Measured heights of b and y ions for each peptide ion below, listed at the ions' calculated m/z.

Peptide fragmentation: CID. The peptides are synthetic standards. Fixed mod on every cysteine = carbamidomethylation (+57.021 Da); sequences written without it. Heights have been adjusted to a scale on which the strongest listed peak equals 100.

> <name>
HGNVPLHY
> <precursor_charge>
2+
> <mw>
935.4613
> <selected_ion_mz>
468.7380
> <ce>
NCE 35
#	M/Z	RA [%]	assignment
1	182.081	12	y1
2	195.088	5	b2
3	253.130	1	b5 2+
4	309.131	3	b3
5	319.140	18	y2
6	378.201	100	b7 2+
7	408.199	15	b4
8	432.224	2	y3
9	529.277	14	y4
10	618.336	47	b6
11	628.345	6	y5
12	742.388	6	y6
13	755.395	17	b7
14	799.410	10	y7

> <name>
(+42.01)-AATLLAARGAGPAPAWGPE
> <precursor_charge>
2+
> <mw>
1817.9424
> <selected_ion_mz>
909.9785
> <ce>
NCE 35
#	M/Z	RA [%]	assignment
1	302.135	6	y3
2	399.224	2	b4
3	488.214	11	y4
4	512.308	2	b5
5	583.345	3	b6
6	654.382	2	b7
7	656.304	42	y6
8	727.341	1	y7
9	759.415	2	b16 2+
10	787.926	4	b17 2+
11	810.483	27	b8
12	824.394	40	y8
13	836.452	3	b18 2+
14	853.455	4	y18 2+
15	867.505	6	b9
16	881.415	93	y9
17	938.542	100	b10
18	952.452	5	y10
19	995.563	46	b11
20	1009.474	26	y11
21	1163.653	46	b13
22	1165.575	6	y12
23	1236.612	2	y13
24	1307.649	2	y14
25	1331.743	18	b15
26	1517.822	17	b16
27	1574.844	6	b17

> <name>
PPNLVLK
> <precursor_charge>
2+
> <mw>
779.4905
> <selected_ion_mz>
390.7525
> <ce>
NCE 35
#	M/Z	RA [%]	assignment
1	147.113	23	y1
2	195.113	3	b2
3	260.197	16	y2
4	293.700	2	y5 2+
5	309.156	5	b3
6	342.226	48	y6 2+
7	359.265	5	y3
8	422.240	13	b4
9	472.349	7	y4
10	521.308	41	b5
11	586.392	12	y5
12	634.392	59	b6
13	683.445	100	y6

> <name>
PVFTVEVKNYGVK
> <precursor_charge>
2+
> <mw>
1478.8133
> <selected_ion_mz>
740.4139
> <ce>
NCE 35
#	M/Z	RA [%]	assignment
1	246.181	2	y2
2	303.203	7	y3
3	344.197	17	b3
4	404.240	1	y7 2+
5	445.245	14	b4
6	466.266	9	y4
7	468.761	2	y8 2+
8	518.295	7	y9 2+
9	544.313	10	b5
10	568.819	7	y10 2+
11	580.309	36	y5
12	589.316	1	b10 2+
13	617.827	3	b11 2+
14	642.353	81	y11 2+
15	667.361	7	b12 2+
16	673.356	23	b6
17	691.888	17	y12 2+
18	708.404	42	y6
19	772.424	16	b7
20	807.472	47	y7
21	900.519	8	b8
22	936.515	100	y8
23	1014.562	4	b9
24	1035.583	41	y9
25	1136.631	38	y10
26	1177.625	7	b10
27	1234.647	5	b11
28	1283.699	28	y11
29	1333.715	13	b12
30	1382.768	2	y12

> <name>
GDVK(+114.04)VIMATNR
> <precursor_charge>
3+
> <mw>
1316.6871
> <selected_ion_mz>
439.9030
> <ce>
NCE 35
#	M/Z	RA [%]	assignment
1	145.085	1	y2 2+
2	173.056	6	b2
3	175.119	5	y1
4	195.608	2	y3 2+
5	231.127	8	y4 2+
6	257.635	1	b4 2+
7	272.124	9	b3
8	289.162	14	y2
9	296.647	62	y5 2+
10	307.169	9	b5 2+
11	353.189	34	y6 2+
12	363.711	69	b6 2+
13	390.210	63	y3
14	402.723	14	y7 2+
15	429.231	86	b7 2+
16	461.247	98	y4
17	464.750	52	b8 2+
18	514.262	11	b4
19	515.273	22	b9 2+
20	523.792	44	y8 2+
21	572.295	6	b10 2+
22	573.327	21	y9 2+
23	592.287	100	y5
24	613.330	45	b5
25	630.840	1	y10 2+
26	705.371	5	y6
27	726.414	43	b6
28	857.455	6	b7

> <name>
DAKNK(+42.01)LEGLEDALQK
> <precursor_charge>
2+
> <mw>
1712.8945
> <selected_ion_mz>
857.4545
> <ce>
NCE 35
#	M/Z	RA [%]	assignment
1	275.171	3	y2
2	315.166	3	b3
3	388.255	7	y3
4	421.224	2	b7 2+
5	429.209	7	b4
6	449.735	1	b8 2+
7	459.293	27	y4
8	506.277	1	b9 2+
9	574.320	15	y5
10	599.315	20	b5
11	628.312	3	b11 2+
12	663.830	9	b12 2+
13	700.375	4	y12 2+
14	703.362	25	y6
15	712.399	25	b6
16	720.372	3	b13 2+
17	764.422	44	y13 2+
18	784.402	6	b14 2+
19	799.941	100	y14 2+
20	816.446	9	y7
21	841.441	28	b7
22	873.468	65	y8
23	898.463	5	b8
24	1002.510	57	y9
25	1011.547	13	b9
26	1115.594	48	y10
27	1140.589	17	b10
28	1255.616	36	b11
29	1285.700	23	y11
30	1326.654	7	b12
31	1399.743	34	y12
32	1439.738	14	b13
33	1567.796	10	b14

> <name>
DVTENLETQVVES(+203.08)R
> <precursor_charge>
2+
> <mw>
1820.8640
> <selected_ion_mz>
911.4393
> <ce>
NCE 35
#	M/Z	RA [%]	assignment
1	316.150	2	b3
2	445.193	4	b4
3	559.236	9	b5
4	672.320	22	b6
5	753.868	7	y11 2+
6	792.410	13	y5
7	801.362	100	b7
8	804.392	5	y12 2+
9	902.410	21	b8
10	920.468	2	y6
11	1021.516	2	y7
12	1030.469	23	b9
13	1129.537	57	b10
14	1150.559	1	y8
15	1228.606	91	b11
16	1263.643	3	y9
17	1357.648	52	b12

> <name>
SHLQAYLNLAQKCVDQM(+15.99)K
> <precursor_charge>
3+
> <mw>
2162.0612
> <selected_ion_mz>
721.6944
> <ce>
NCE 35
#	M/Z	RA [%]	assignment
1	225.098	14	b2
2	338.182	14	b3
3	407.216	2	b7 2+
4	422.207	9	y3
5	464.238	1	b8 2+
6	466.241	5	b4
7	520.780	3	b9 2+
8	526.747	1	y8 2+
9	537.234	8	y4
10	562.265	2	y9 2+
11	618.807	1	y10 2+
12	620.328	1	b11 2+
13	636.302	2	y5
14	675.829	4	y11 2+
15	684.375	2	b12 2+
16	700.341	64	b6
17	732.371	3	y12 2+
18	764.390	3	b13 2+
19	796.333	7	y6
20	813.425	10	b7
21	849.421	22	y14 2+
22	871.438	34	b15 2+
23	913.450	45	y15 2+
24	924.428	4	y7
25	927.468	4	b8
26	935.467	2	b16 2+
27	969.992	100	y16 2+
28	1008.985	1	b17 2+
29	1040.552	3	b9
30	1052.486	2	y8
31	1111.589	3	b10
32	1123.523	3	y9
33	1239.648	3	b11

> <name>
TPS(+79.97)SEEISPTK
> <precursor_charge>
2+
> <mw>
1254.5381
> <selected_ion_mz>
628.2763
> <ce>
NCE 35
#	M/Z	RA [%]	assignment
1	199.108	15	b2
2	248.160	6	y2
3	345.213	37	y3
4	366.106	6	b3
5	402.211	2	y7 2+
6	432.245	100	y4
7	453.138	4	b4
8	529.226	15	y9 2+
9	545.329	31	y5
10	577.753	78	y10 2+
11	582.181	19	b5
12	674.372	33	y6
13	711.223	18	b6
14	803.415	14	y7
15	824.307	16	b7
16	890.447	21	y8
17	911.339	5	b8
18	1008.392	3	b9
19	1057.445	18	y9
20	1109.440	5	b10